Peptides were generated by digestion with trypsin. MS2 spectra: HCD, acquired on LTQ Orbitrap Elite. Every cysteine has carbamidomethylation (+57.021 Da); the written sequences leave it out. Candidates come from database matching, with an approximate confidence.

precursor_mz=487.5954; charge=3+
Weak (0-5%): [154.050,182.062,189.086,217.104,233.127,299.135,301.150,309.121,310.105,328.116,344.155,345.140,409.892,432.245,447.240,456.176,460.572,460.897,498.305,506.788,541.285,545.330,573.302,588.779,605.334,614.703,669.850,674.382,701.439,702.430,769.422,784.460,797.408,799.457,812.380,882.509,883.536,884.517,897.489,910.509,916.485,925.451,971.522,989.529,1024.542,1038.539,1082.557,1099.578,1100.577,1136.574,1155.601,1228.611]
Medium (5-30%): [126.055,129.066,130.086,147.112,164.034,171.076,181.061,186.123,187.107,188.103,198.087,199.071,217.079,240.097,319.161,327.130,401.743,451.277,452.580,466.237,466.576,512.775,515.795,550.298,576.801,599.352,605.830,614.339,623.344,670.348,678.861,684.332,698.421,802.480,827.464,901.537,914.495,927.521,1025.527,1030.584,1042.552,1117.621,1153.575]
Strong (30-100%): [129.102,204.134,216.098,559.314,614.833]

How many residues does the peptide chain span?
Residue count: 13.

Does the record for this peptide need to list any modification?
No modification to report.

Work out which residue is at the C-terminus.
Lysine, written K.

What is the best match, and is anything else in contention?
SQQSEVTRILDGK - 99%

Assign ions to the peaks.
| m/z | ion |
|---|---|
| 147.112 | y(1) |
| 204.134 | y(2) |
| 319.161 | y(3) |
| 432.245 | y(4) |
| 545.330 | y(5) |
| 802.480 | y(7) |
| 401.743 | y(7) 2+ |
| 451.277 | y(8) 2+ |
| 1030.584 | y(9) |
| 515.795 | y(9) 2+ |
| 1117.621 | y(10) |
| 559.314 | y(10) 2+ |
| 623.344 | y(11) 2+ |
| 216.098 | b(2) |
| 344.155 | b(3) |
| 129.102 | y(1)-H2O |
| 130.086 | y(1)-NH3 |
| 186.123 | y(2)-H2O |
| 187.107 | y(2)-NH3 |
| 301.150 | y(3)-H2O |
| 784.460 | y(7)-H2O |
| 883.536 | y(8)-H2O |
| 884.517 | y(8)-NH3 |
| 506.788 | y(9)-H2O 2+ |
| 614.339 | y(11)-H2O 2+ |
| 614.833 | y(11)-NH3 2+ |
| 678.861 | y(12)-NH3 2+ |
| 198.087 | b(2)-H2O |
| 199.071 | b(2)-NH3 |
| 327.130 | b(3)-NH3 |
| 188.103 | a(2) |
| 345.140 | int. QSE |
| 498.305 | int. RILD |
| 217.104 | b(2) 13C |

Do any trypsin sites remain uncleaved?
The enzyme failed to cut after R8, giving a count of 1.

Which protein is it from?
SH3 domain-binding glutamic acid-rich-like protein 3 (SH3BGRL3, Q9H299), residues 19 to 31.

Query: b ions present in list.
b2 and b3.

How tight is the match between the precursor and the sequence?
The m/z should be 487.5950 in theory, so the error is +0.9 ppm.